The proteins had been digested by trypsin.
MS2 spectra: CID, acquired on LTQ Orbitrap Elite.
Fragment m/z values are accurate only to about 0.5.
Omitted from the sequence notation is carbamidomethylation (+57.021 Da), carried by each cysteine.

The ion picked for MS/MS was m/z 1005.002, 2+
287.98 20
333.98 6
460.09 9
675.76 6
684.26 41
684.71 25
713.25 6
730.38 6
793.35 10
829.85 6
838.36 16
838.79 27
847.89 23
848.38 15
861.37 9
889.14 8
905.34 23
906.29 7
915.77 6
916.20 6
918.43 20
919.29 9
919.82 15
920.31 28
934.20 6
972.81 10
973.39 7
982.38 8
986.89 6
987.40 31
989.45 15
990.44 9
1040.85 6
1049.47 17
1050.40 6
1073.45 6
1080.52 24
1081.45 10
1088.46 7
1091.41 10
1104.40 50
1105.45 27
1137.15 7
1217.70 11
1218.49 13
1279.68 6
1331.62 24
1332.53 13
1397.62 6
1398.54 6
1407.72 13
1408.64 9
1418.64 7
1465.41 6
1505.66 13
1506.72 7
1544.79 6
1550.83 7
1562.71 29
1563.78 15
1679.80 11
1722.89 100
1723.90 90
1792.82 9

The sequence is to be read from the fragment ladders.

A precursor at m/z 1005.002 with charge 2+ means a neutral mass of 2007.989 Da.

y ladder, read from the C-terminal end, beginning with water plus a proton (19.018):
y 460.09: +441.07 = an open gap
y 730.38: +270.29 = a gap that could be N + R
y 861.37: +130.99 = M
y 918.43: +57.06 = G
y 989.45: +71.02 = A
y 1104.40: +114.95 = D
y 1217.70: +113.30 = L/I
y 1331.62: +113.92 = N
y 1418.64: +87.02 = S
y 1505.66: +87.02 = S
y 1562.71: +57.05 = G
Interval from the last y ion to the full peptide (MH+): 446.29 = an open gap

Series: b; read from: N-terminus; start: a proton (1.007):
b 905.34: +904.33 = an open gap
b 1091.41: +186.07 = a gap that could be W, or A + D, or E + G, or S + V
b 1279.68: +188.27 = a gap that could be G + M, or S + T
b 1407.72: +128.04 = K/Q

Across the two ladders, b 1407.72 to the complement of y 460.09: 142.19 = possibly A + A

Together the steps give [gap 446.29]GSSNLDAGM(K/Q)[gap 142.19][gap 441.07], with each open stretch written as its mass. I and L are not distinguished.

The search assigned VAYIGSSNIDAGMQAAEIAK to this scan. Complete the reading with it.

- VAYI: calculated 446.253, observed 446.29
- AA: calculated 142.074, observed 142.19
- EIAK: calculated 441.259, observed 441.07
The peptide's calculated mass is 2007.994 Da.

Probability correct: 99%
Labelled peaks:
y4 460.09
y7-NH3 713.25
y7 730.38
y17^2 838.36
y8 861.37
b9 905.34
b9 iso1 906.29
y9 918.43
y9 iso1 919.29
y18^2 919.82
y10 989.45
y10 iso1 990.44
b11-H2O 1073.45
b11 1091.41
y11 1104.40
y11 iso1 1105.45
y12 1217.70
b13 1279.68
y13 1331.62
y13 iso1 1332.53
b14 1407.72
b14 iso1 1408.64
y14 1418.64
y15 1505.66
y15 iso1 1506.72
y16-H2O 1544.79
y16 1562.71
y16 iso1 1563.78